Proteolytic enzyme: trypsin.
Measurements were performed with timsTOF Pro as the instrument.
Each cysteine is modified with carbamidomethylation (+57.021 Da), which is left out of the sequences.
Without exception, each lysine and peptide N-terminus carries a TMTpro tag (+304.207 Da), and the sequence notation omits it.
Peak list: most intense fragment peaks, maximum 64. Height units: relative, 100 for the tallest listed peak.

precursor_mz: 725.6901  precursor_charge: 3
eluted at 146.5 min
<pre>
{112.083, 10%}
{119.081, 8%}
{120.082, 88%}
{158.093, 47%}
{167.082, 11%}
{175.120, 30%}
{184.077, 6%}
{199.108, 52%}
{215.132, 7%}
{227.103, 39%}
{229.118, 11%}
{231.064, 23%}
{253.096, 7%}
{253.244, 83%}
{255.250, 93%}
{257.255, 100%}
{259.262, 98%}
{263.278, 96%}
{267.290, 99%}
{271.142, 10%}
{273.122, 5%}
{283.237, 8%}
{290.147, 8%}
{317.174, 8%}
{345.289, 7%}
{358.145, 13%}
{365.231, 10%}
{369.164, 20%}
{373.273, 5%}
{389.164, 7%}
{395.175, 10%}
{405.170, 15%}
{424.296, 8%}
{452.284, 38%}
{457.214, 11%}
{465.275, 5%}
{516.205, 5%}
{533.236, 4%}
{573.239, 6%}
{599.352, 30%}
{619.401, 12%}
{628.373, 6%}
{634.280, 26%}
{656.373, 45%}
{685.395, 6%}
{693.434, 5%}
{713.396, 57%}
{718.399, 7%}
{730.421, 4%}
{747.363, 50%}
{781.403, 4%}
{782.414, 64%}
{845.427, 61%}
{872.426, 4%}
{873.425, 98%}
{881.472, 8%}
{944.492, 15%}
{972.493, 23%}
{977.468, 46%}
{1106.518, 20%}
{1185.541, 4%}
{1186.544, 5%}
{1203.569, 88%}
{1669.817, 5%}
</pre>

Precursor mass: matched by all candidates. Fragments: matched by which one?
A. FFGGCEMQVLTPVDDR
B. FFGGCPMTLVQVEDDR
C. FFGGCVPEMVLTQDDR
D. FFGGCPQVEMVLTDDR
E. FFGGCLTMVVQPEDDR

C: FFGGCVPEMVLTQDDR.

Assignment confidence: 0.99
Peaks accounted for:
y1: 175.120
y2: 290.147
y3: 405.170
y4: 533.236
y5: 634.280
y6: 747.363
y8: 977.468
y9: 1106.518
y10: 1203.569
b1: 452.284
b2: 599.352
b3: 656.373
b4: 713.396
b5: 873.425
b6: 972.493
y1-NH3: 158.093
y2-NH3: 273.122
y4-NH3: 516.205
y10-NH3: 1186.544
a3: 628.373
a5: 845.427
internal PE-CO: 199.108
internal PE: 227.103
internal PEM: 358.145
internal VPEM: 457.214
F immonium: 120.082